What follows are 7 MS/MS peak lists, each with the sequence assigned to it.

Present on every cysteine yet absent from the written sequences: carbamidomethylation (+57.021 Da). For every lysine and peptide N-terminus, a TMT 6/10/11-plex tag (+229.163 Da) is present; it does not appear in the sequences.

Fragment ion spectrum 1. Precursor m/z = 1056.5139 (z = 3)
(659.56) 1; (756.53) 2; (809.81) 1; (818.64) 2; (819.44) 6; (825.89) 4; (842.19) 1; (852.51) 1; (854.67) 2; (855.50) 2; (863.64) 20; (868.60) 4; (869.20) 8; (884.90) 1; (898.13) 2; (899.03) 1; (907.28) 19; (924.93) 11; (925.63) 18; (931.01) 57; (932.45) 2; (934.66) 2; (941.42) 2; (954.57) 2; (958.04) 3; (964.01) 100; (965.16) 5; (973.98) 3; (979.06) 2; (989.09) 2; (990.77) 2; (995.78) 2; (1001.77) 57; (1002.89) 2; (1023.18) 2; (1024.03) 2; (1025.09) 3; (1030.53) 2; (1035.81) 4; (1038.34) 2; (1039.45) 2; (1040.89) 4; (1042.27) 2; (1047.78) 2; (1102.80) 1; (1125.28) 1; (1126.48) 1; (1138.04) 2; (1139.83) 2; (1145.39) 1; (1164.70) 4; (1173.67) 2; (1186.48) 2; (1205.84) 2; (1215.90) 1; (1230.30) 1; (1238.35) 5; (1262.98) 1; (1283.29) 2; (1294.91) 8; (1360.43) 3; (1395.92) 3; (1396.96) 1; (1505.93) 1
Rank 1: ISSIQATTAAGSGHPTSCCSAAEIMAVLF [confident]
Error: -3.2 ppm | Cleavages seen: 5 of 28 | Cleavage: one end was not made by the enzyme
Annotated peaks:
(659.56) 1 [unassigned]; (756.53) 2 [unassigned]; (809.81) 1 [unassigned]; (818.64) 2 [unassigned]; (819.44) 6 [unassigned]; (825.89) 4 [unassigned]; (842.19) 1 [unassigned]; (852.51) 1 [unassigned]; (854.67) 2 [unassigned]; (855.50) 2 [unassigned]; (863.64) 20 [unassigned]; (868.60) 4 [unassigned]; (869.20) 8 [unassigned]; (884.90) 1 [unassigned]; (898.13) 2 [unassigned]; (899.03) 1 [unassigned]; (907.28) 19 [unassigned]; (924.93) 11 [unassigned]; (925.63) 18 [y17++]; (931.01) 57 [unassigned]; (932.45) 2 [unassigned]; (934.66) 2 [unassigned]; (941.42) 2 [unassigned]; (954.57) 2 [unassigned]; (958.04) 3 [unassigned]; (964.01) 100 [unassigned]; (965.16) 5 [unassigned]; (973.98) 3 [unassigned]; (979.06) 2 [unassigned]; (989.09) 2 [unassigned]; (990.77) 2 [unassigned]; (995.78) 2 [unassigned]; (1001.77) 57 [unassigned]; (1002.89) 2 [unassigned]; (1023.18) 2 [unassigned]; (1024.03) 2 [unassigned]; (1025.09) 3 [unassigned]; (1030.53) 2 [unassigned]; (1035.81) 4 [unassigned]; (1038.34) 2 [unassigned]; (1039.45) 2 [unassigned]; (1040.89) 4 [unassigned]; (1042.27) 2 [unassigned]; (1047.78) 2 [unassigned]; (1102.80) 1 [unassigned]; (1125.28) 1 [unassigned]; (1126.48) 1 [unassigned]; (1138.04) 2 [b21++]; (1139.83) 2 [unassigned]; (1145.39) 1 [unassigned]; (1164.70) 4 [b22-H2O++]; (1173.67) 2 [unassigned]; (1186.48) 2 [unassigned]; (1205.84) 2 [unassigned]; (1215.90) 1 [unassigned]; (1230.30) 1 [unassigned]; (1238.35) 5 [b23++]; (1262.98) 1 [unassigned]; (1283.29) 2 [unassigned]; (1294.91) 8 [b24++]; (1360.43) 3 [unassigned]; (1395.92) 3 [b26++]; (1396.96) 1 [unassigned]; (1505.93) 1 [unassigned]

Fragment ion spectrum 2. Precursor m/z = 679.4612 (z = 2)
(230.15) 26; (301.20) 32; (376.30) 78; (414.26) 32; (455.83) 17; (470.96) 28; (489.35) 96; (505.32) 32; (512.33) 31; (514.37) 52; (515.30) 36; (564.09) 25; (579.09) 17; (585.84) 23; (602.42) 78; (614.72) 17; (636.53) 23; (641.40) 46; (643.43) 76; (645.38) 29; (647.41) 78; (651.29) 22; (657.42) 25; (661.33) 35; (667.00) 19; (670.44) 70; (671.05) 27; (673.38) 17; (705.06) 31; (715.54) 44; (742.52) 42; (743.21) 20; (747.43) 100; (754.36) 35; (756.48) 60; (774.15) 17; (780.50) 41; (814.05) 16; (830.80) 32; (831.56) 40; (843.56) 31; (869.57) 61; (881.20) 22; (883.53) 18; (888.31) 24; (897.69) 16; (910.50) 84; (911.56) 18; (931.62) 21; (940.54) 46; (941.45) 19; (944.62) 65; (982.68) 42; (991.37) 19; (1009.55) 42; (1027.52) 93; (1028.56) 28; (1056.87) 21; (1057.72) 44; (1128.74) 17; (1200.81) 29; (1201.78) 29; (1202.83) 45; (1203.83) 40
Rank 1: ALTQIILK [confident]
Error: -2.3 ppm | Cleavages seen: 7 of 7 | Cleavage: one end was not made by the enzyme
Annotated peaks:
(230.15) 26 [unassigned]; (301.20) 32 [b1]; (376.30) 78 [y1]; (414.26) 32 [b2]; (455.83) 17 [unassigned]; (470.96) 28 [unassigned]; (489.35) 96 [y2]; (505.32) 32 [unassigned]; (512.33) 31 [unassigned]; (514.37) 52 [unassigned]; (515.30) 36 [unassigned]; (564.09) 25 [unassigned]; (579.09) 17 [unassigned]; (585.84) 23 [unassigned]; (602.42) 78 [y3]; (614.72) 17 [unassigned]; (636.53) 23 [unassigned]; (641.40) 46 [unassigned]; (643.43) 76 [b4]; (645.38) 29 [unassigned]; (647.41) 78 [unassigned]; (651.29) 22 [unassigned]; (657.42) 25 [unassigned]; (661.33) 35 [unassigned]; (667.00) 19 [unassigned]; (670.44) 70 [precursor-H2O++]; (671.05) 27 [unassigned]; (673.38) 17 [unassigned]; (705.06) 31 [unassigned]; (715.54) 44 [y4]; (742.52) 42 [unassigned]; (743.21) 20 [unassigned]; (747.43) 100 [unassigned]; (754.36) 35 [unassigned]; (756.48) 60 [b5]; (774.15) 17 [unassigned]; (780.50) 41 [unassigned]; (814.05) 16 [unassigned]; (830.80) 32 [unassigned]; (831.56) 40 [unassigned]; (843.56) 31 [y5]; (869.57) 61 [b6]; (881.20) 22 [unassigned]; (883.53) 18 [unassigned]; (888.31) 24 [unassigned]; (897.69) 16 [unassigned]; (910.50) 84 [unassigned]; (911.56) 18 [unassigned]; (931.62) 21 [unassigned]; (940.54) 46 [unassigned]; (941.45) 19 [unassigned]; (944.62) 65 [y6]; (982.68) 42 [b7]; (991.37) 19 [unassigned]; (1009.55) 42 [unassigned]; (1027.52) 93 [unassigned]; (1028.56) 28 [unassigned]; (1056.87) 21 [unassigned]; (1057.72) 44 [y7]; (1128.74) 17 [unassigned]; (1200.81) 29 [unassigned]; (1201.78) 29 [unassigned]; (1202.83) 45 [unassigned]; (1203.83) 40 [unassigned]

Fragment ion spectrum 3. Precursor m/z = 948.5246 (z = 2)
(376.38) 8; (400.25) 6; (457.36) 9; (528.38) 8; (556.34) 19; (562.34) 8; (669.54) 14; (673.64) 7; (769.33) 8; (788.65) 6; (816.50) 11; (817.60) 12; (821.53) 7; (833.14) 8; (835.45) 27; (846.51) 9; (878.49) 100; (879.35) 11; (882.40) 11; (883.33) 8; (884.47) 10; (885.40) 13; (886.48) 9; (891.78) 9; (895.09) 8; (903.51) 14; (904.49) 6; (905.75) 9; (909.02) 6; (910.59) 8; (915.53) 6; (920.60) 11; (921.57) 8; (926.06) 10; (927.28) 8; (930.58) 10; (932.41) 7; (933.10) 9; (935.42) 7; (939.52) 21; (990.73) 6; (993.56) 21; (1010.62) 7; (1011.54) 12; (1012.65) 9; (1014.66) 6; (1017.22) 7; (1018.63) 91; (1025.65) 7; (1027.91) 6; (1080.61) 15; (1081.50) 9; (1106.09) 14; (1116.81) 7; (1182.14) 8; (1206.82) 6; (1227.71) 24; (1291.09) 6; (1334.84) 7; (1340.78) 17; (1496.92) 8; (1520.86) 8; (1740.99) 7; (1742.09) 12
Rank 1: GLGVIFSN(deam)GMQWK [confident]
Error: -1.8 ppm | Cleavages seen: 11 of 12
Annotated peaks:
(376.38) 8 [y1]; (400.25) 6 [b2]; (457.36) 9 [b3]; (528.38) 8 [a4]; (556.34) 19 [b4]; (562.34) 8 [y2]; (669.54) 14 [b5]; (673.64) 7 [unassigned]; (769.33) 8 [unassigned]; (788.65) 6 [a6]; (816.50) 11 [b6]; (817.60) 12 [unassigned]; (821.53) 7 [y4]; (833.14) 8 [unassigned]; (835.45) 27 [unassigned]; (846.51) 9 [unassigned]; (878.49) 100 [y5]; (879.35) 11 [y5 iso1]; (882.40) 11 [unassigned]; (883.33) 8 [unassigned]; (884.47) 10 [unassigned]; (885.40) 13 [unassigned]; (886.48) 9 [unassigned]; (891.78) 9 [unassigned]; (895.09) 8 [unassigned]; (903.51) 14 [b7]; (904.49) 6 [b7 iso1]; (905.75) 9 [unassigned]; (909.02) 6 [unassigned]; (910.59) 8 [unassigned]; (915.53) 6 [unassigned]; (920.60) 11 [unassigned]; (921.57) 8 [unassigned]; (926.06) 10 [unassigned]; (927.28) 8 [unassigned]; (930.58) 10 [unassigned]; (932.41) 7 [unassigned]; (933.10) 9 [unassigned]; (935.42) 7 [unassigned]; (939.52) 21 [precursor-H2O++]; (990.73) 6 [a8]; (993.56) 21 [y6]; (1010.62) 7 [unassigned]; (1011.54) 12 [unassigned]; (1012.65) 9 [unassigned]; (1014.66) 6 [unassigned]; (1017.22) 7 [unassigned]; (1018.63) 91 [b8]; (1025.65) 7 [unassigned]; (1027.91) 6 [unassigned]; (1080.61) 15 [y7]; (1081.50) 9 [y7 iso1]; (1106.09) 14 [unassigned]; (1116.81) 7 [unassigned]; (1182.14) 8 [unassigned]; (1206.82) 6 [b10]; (1227.71) 24 [y8]; (1291.09) 6 [unassigned]; (1334.84) 7 [b11]; (1340.78) 17 [y9]; (1496.92) 8 [y11]; (1520.86) 8 [b12]; (1740.99) 7 [unassigned]; (1742.09) 12 [unassigned]

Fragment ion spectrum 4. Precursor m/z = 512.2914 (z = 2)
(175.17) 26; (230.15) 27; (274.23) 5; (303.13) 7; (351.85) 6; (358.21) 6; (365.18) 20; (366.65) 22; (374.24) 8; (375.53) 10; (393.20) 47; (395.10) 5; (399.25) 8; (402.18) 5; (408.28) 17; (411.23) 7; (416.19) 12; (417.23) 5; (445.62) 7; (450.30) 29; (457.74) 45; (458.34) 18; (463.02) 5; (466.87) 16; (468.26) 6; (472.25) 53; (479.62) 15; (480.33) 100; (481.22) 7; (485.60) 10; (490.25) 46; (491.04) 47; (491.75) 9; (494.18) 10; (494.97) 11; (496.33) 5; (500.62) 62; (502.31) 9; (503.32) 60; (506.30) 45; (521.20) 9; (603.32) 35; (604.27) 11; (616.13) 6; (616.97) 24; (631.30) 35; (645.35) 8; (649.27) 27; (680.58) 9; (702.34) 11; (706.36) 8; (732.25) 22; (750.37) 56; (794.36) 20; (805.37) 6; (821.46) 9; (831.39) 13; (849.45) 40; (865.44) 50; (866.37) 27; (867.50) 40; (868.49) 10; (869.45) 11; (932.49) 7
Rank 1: YGAQTVR [confident]
Error: -2.9 ppm | Cleavages seen: 6 of 6 | Cleavage: one end was not made by the enzyme
Annotated peaks:
(175.17) 26 [y1]; (230.15) 27 [unassigned]; (274.23) 5 [y2]; (303.13) 7 [unassigned]; (351.85) 6 [unassigned]; (358.21) 6 [y3-NH3]; (365.18) 20 [a1]; (366.65) 22 [unassigned]; (374.24) 8 [unassigned]; (375.53) 10 [unassigned]; (393.20) 47 [b1]; (395.10) 5 [unassigned]; (399.25) 8 [unassigned]; (402.18) 5 [unassigned]; (408.28) 17 [unassigned]; (411.23) 7 [unassigned]; (416.19) 12 [unassigned]; (417.23) 5 [unassigned]; (445.62) 7 [unassigned]; (450.30) 29 [b2]; (457.74) 45 [unassigned]; (458.34) 18 [unassigned]; (463.02) 5 [unassigned]; (466.87) 16 [unassigned]; (468.26) 6 [unassigned]; (472.25) 53 [unassigned]; (479.62) 15 [unassigned]; (480.33) 100 [unassigned]; (481.22) 7 [unassigned]; (485.60) 10 [unassigned]; (490.25) 46 [unassigned]; (491.04) 47 [unassigned]; (491.75) 9 [unassigned]; (494.18) 10 [unassigned]; (494.97) 11 [unassigned]; (496.33) 5 [unassigned]; (500.62) 62 [unassigned]; (502.31) 9 [unassigned]; (503.32) 60 [unassigned]; (506.30) 45 [unassigned]; (521.20) 9 [b3]; (603.32) 35 [unassigned]; (604.27) 11 [unassigned]; (616.13) 6 [unassigned]; (616.97) 24 [unassigned]; (631.30) 35 [y6]; (645.35) 8 [unassigned]; (649.27) 27 [b4]; (680.58) 9 [unassigned]; (702.34) 11 [unassigned]; (706.36) 8 [unassigned]; (732.25) 22 [unassigned]; (750.37) 56 [b5]; (794.36) 20 [unassigned]; (805.37) 6 [unassigned]; (821.46) 9 [a6]; (831.39) 13 [b6-H2O]; (849.45) 40 [b6]; (865.44) 50 [unassigned]; (866.37) 27 [unassigned]; (867.50) 40 [unassigned]; (868.49) 10 [unassigned]; (869.45) 11 [unassigned]; (932.49) 7 [unassigned]

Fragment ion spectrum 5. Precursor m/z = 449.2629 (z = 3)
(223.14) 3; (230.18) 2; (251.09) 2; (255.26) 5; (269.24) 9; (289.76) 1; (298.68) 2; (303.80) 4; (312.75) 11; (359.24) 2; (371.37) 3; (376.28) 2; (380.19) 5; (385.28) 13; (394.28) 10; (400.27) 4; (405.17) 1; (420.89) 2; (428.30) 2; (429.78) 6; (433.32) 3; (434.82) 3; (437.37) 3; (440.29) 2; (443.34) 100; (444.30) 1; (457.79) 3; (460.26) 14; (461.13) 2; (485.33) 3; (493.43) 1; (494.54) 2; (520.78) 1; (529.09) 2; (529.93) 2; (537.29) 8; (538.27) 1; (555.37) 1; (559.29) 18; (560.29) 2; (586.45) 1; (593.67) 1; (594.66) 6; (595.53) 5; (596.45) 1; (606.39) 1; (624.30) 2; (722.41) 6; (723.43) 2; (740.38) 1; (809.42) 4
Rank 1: LGHSYVTAIR [confident]
Error: -3.6 ppm | Cleavages seen: 6 of 9 | Cleavage: one end was not made by the enzyme
Annotated peaks:
(223.14) 3 [unassigned]; (230.18) 2 [unassigned]; (251.09) 2 [unassigned]; (255.26) 5 [unassigned]; (269.24) 9 [b3++]; (289.76) 1 [unassigned]; (298.68) 2 [unassigned]; (303.80) 4 [unassigned]; (312.75) 11 [b4++]; (359.24) 2 [y3]; (371.37) 3 [unassigned]; (376.28) 2 [unassigned]; (380.19) 5 [unassigned]; (385.28) 13 [b5-H2O++]; (394.28) 10 [b5++]; (400.27) 4 [b2]; (405.17) 1 [unassigned]; (420.89) 2 [unassigned]; (428.30) 2 [unassigned]; (429.78) 6 [unassigned]; (433.32) 3 [unassigned]; (434.82) 3 [b6-H2O++]; (437.37) 3 [unassigned]; (440.29) 2 [unassigned]; (443.34) 100 [precursor-H2O+++]; (444.30) 1 [unassigned]; (457.79) 3 [unassigned]; (460.26) 14 [y4]; (461.13) 2 [y4 iso1]; (485.33) 3 [b7-H2O++]; (493.43) 1 [unassigned]; (494.54) 2 [unassigned]; (520.78) 1 [unassigned]; (529.09) 2 [unassigned]; (529.93) 2 [unassigned]; (537.29) 8 [b3]; (538.27) 1 [b3 iso1]; (555.37) 1 [unassigned]; (559.29) 18 [y5]; (560.29) 2 [y5 iso1]; (586.45) 1 [unassigned]; (593.67) 1 [unassigned]; (594.66) 6 [unassigned]; (595.53) 5 [unassigned]; (596.45) 1 [unassigned]; (606.39) 1 [unassigned]; (624.30) 2 [unassigned]; (722.41) 6 [y6]; (723.43) 2 [y6 iso1]; (740.38) 1 [unassigned]; (809.42) 4 [y7]

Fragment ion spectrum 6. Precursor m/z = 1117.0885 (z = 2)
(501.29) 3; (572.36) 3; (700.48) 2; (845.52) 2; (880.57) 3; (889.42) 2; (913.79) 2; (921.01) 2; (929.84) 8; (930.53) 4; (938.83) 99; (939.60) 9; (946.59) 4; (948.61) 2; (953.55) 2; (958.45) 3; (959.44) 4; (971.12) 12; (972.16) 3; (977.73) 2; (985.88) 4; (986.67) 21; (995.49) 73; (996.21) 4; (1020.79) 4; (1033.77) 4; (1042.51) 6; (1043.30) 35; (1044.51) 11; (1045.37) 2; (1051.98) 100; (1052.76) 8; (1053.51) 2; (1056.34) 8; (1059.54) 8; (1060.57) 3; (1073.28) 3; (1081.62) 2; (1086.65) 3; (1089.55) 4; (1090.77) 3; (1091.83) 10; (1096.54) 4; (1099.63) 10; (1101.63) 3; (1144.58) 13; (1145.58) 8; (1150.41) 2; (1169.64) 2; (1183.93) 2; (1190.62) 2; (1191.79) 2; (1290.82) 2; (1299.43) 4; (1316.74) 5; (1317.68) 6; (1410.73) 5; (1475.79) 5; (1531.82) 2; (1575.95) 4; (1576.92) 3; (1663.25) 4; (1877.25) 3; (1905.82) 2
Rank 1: VATAQDDITGDGTTSNVLII [fairly confident]
Error: -2.8 ppm | Cleavages seen: 8 of 19 | Cleavage: one end was not made by the enzyme
Annotated peaks:
(501.29) 3 [b3]; (572.36) 3 [b4]; (700.48) 2 [b5]; (845.52) 2 [unassigned]; (880.57) 3 [unassigned]; (889.42) 2 [unassigned]; (913.79) 2 [unassigned]; (921.01) 2 [unassigned]; (929.84) 8 [unassigned]; (930.53) 4 [b7]; (938.83) 99 [unassigned]; (939.60) 9 [unassigned]; (946.59) 4 [unassigned]; (948.61) 2 [unassigned]; (953.55) 2 [unassigned]; (958.45) 3 [unassigned]; (959.44) 4 [unassigned]; (971.12) 12 [unassigned]; (972.16) 3 [unassigned]; (977.73) 2 [unassigned]; (985.88) 4 [unassigned]; (986.67) 21 [unassigned]; (995.49) 73 [unassigned]; (996.21) 4 [unassigned]; (1020.79) 4 [unassigned]; (1033.77) 4 [unassigned]; (1042.51) 6 [unassigned]; (1043.30) 35 [b8]; (1044.51) 11 [unassigned]; (1045.37) 2 [unassigned]; (1051.98) 100 [unassigned]; (1052.76) 8 [unassigned]; (1053.51) 2 [unassigned]; (1056.34) 8 [unassigned]; (1059.54) 8 [unassigned]; (1060.57) 3 [unassigned]; (1073.28) 3 [unassigned]; (1081.62) 2 [unassigned]; (1086.65) 3 [unassigned]; (1089.55) 4 [y11]; (1090.77) 3 [unassigned]; (1091.83) 10 [unassigned]; (1096.54) 4 [unassigned]; (1099.63) 10 [unassigned]; (1101.63) 3 [unassigned]; (1144.58) 13 [b9]; (1145.58) 8 [b9 iso1]; (1150.41) 2 [unassigned]; (1169.64) 2 [unassigned]; (1183.93) 2 [unassigned]; (1190.62) 2 [y12]; (1191.79) 2 [unassigned]; (1290.82) 2 [unassigned]; (1299.43) 4 [unassigned]; (1316.74) 5 [b11]; (1317.68) 6 [unassigned]; (1410.73) 5 [unassigned]; (1475.79) 5 [unassigned]; (1531.82) 2 [unassigned]; (1575.95) 4 [b14]; (1576.92) 3 [b14 iso1]; (1663.25) 4 [unassigned]; (1877.25) 3 [unassigned]; (1905.82) 2 [unassigned]

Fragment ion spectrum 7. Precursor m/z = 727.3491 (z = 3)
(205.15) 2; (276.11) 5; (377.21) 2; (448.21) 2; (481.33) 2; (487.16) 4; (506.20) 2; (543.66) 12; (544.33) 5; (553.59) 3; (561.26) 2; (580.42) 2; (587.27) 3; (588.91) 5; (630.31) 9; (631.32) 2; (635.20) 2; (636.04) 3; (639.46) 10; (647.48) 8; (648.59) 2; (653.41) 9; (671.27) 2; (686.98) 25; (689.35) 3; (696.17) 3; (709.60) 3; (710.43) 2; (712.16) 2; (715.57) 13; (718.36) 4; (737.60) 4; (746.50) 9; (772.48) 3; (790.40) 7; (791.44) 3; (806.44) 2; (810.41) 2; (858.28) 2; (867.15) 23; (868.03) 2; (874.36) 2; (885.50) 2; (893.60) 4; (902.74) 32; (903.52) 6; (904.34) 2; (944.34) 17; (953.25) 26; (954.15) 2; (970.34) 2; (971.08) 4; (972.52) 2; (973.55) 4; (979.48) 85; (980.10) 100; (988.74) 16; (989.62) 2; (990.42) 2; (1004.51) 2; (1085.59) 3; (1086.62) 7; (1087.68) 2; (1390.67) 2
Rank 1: MQEQDEDATLTQLATAW [fairly confident]
Error: -2.4 ppm | Cleavages seen: 9 of 16 | Cleavage: one end was not made by the enzyme
Annotated peaks:
(205.15) 2 [y1]; (276.11) 5 [y2]; (377.21) 2 [y3]; (448.21) 2 [y4]; (481.33) 2 [unassigned]; (487.16) 4 [unassigned]; (506.20) 2 [unassigned]; (543.66) 12 [unassigned]; (544.33) 5 [unassigned]; (553.59) 3 [unassigned]; (561.26) 2 [y5]; (580.42) 2 [unassigned]; (587.27) 3 [unassigned]; (588.91) 5 [b8++]; (630.31) 9 [b9-H2O++]; (631.32) 2 [unassigned]; (635.20) 2 [unassigned]; (636.04) 3 [unassigned]; (639.46) 10 [b9++]; (647.48) 8 [unassigned]; (648.59) 2 [unassigned]; (653.41) 9 [unassigned]; (671.27) 2 [y6-H2O]; (686.98) 25 [b10-H2O++]; (689.35) 3 [y6]; (696.17) 3 [unassigned]; (709.60) 3 [unassigned]; (710.43) 2 [unassigned]; (712.16) 2 [unassigned]; (715.57) 13 [unassigned]; (718.36) 4 [unassigned]; (737.60) 4 [unassigned]; (746.50) 9 [b11++ or b4]; (772.48) 3 [y7-H2O]; (790.40) 7 [y7]; (791.44) 3 [y7 iso1]; (806.44) 2 [unassigned]; (810.41) 2 [b12++]; (858.28) 2 [unassigned]; (867.15) 23 [b13++]; (868.03) 2 [unassigned]; (874.36) 2 [unassigned]; (885.50) 2 [unassigned]; (893.60) 4 [b14-H2O++]; (902.74) 32 [b14++]; (903.52) 6 [unassigned]; (904.34) 2 [unassigned]; (944.34) 17 [unassigned]; (953.25) 26 [b15++]; (954.15) 2 [unassigned]; (970.34) 2 [unassigned]; (971.08) 4 [unassigned]; (972.52) 2 [b6-H2O]; (973.55) 4 [b6-NH3]; (979.48) 85 [b16-H2O++]; (980.10) 100 [unassigned]; (988.74) 16 [b16++]; (989.62) 2 [unassigned]; (990.42) 2 [unassigned]; (1004.51) 2 [y9]; (1085.59) 3 [unassigned]; (1086.62) 7 [unassigned]; (1087.68) 2 [unassigned]; (1390.67) 2 [b10]

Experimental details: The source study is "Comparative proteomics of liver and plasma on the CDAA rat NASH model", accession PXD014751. Sample source (organism): Rattus norvegicus. Recorded for this sample: strain: Han Wistar (RjHan:WI); time: 12 weeks on diet; diet: CDAA and CSAA animals mixed in one TMT plex. Protease: trypsin. Tandem mass spectra were obtained on Orbitrap Fusion Lumos by means of CID fragmentation. Fragment masses are of low resolution, good to about 0.5 m/z.